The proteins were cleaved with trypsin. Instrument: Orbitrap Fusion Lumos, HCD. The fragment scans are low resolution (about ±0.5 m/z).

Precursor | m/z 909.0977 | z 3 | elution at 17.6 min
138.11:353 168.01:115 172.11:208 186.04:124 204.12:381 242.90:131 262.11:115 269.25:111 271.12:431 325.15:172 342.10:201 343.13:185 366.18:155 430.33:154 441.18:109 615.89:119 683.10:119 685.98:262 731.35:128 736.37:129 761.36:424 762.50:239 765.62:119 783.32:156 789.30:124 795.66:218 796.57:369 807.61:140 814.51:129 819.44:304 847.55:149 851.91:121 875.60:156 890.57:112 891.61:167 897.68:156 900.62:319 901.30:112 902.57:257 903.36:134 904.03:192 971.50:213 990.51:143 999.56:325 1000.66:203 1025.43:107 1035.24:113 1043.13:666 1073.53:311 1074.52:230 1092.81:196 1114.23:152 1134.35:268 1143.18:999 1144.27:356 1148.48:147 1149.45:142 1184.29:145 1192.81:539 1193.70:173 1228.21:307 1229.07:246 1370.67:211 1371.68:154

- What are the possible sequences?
  GNVAVTVSGHTCQHWSAQTPHTHNR
Probability correct: 99%

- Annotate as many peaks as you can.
  b2 = 172.11 | b3 = 271.12 | b4-NH3 = 325.15 | b4 = 342.10 | b5 = 441.18 | y12++ = 736.37 | y6 = 761.36 | y6 13C = 762.50 | b15++ = 789.30 | y21+++ = 795.66 | y22+++ = 819.44 | y14++ = 851.91 | y15++ = 902.57 | y8 = 990.51 | y17++ = 999.56 | y18++ = 1043.13 | y19++ = 1092.81 | y20++ = 1143.18 | y10 = 1148.48 | y21++ = 1192.81 | y22++ = 1228.21